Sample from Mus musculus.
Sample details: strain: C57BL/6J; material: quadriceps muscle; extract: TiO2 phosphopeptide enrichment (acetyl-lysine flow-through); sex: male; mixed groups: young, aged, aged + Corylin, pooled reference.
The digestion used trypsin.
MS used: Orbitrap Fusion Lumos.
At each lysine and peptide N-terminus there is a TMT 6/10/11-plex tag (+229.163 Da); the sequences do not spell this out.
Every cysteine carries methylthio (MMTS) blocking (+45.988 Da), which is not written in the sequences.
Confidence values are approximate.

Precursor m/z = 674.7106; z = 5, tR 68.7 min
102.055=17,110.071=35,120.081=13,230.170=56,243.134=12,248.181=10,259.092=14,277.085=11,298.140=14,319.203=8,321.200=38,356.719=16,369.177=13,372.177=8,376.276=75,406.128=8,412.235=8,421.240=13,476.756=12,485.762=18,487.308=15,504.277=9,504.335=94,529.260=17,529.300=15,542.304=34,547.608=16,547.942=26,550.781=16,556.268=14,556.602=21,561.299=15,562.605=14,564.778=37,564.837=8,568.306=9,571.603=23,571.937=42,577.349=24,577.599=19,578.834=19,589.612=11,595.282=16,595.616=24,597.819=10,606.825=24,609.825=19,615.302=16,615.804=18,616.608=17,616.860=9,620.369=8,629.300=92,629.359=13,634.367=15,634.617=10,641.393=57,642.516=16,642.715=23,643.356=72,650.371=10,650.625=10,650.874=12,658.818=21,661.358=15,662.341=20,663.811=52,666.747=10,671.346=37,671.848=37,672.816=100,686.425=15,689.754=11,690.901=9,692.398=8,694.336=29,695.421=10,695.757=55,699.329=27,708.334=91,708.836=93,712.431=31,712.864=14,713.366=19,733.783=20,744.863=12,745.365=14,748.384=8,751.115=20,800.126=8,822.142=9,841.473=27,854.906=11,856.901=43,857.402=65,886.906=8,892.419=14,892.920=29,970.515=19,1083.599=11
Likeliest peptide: GPPRPSCSAESAIS[Phospho]DAM[Oxidation]EELEEAHQK
Confidence: 0.75
Next best: GPPRPSCSAES[Phospho]AISDAM[Oxidation]EELEEAHQK 0.25
Positional isomers that this scan does not fully resolve.
From protein: Sodium channel protein type 4 subunit alpha (Scn4a, Q9ER60)
Residues: 512-537
Protein's organism: Mus musculus
Neutral mass: 3368.517 Da
Peaks accounted for, assuming the first:
376.276,y1
504.335,y2
641.393,y3
321.200,y3²⁺
712.431,y4
356.719,y4²⁺
841.473,y5
421.240,y5²⁺
970.515,y6
485.762,y6²⁺
1083.599,y7
542.304,y7²⁺
606.825,y8²⁺
671.346,y9²⁺
744.863,y10²⁺
319.203,b4²⁺
529.260,b8²⁺
564.778,b9²⁺
629.300,b10²⁺
672.816,b11²⁺
708.334,b12²⁺
487.308,y2-NH3
412.235,y5-H2O²⁺
476.756,y6-H2O²⁺
597.819,y8-H2O²⁺
662.341,y9-H2O²⁺
712.864,y10-CH4SO²⁺
620.369,b4-NH3
556.268,b9-NH3²⁺
663.811,b11-H2O²⁺
699.329,b12-H2O²⁺
856.901,b15-H3PO4²⁺
892.419,b16-H3PO4²⁺
243.134,int. EL
259.092,int. EE
277.085,int. M[Oxidation]E
372.177,int. EEL
406.128,int. M[Oxidation]EE
102.055,imm. E
110.071,imm. H
230.170,tag ion
671.848,y9²⁺ M+1
708.836,b12²⁺ M+1
713.366,y10-CH4SO²⁺ M+1
745.365,y10²⁺ M+1
857.402,b15-H3PO4²⁺ M+1
892.920,b16-H3PO4²⁺ M+1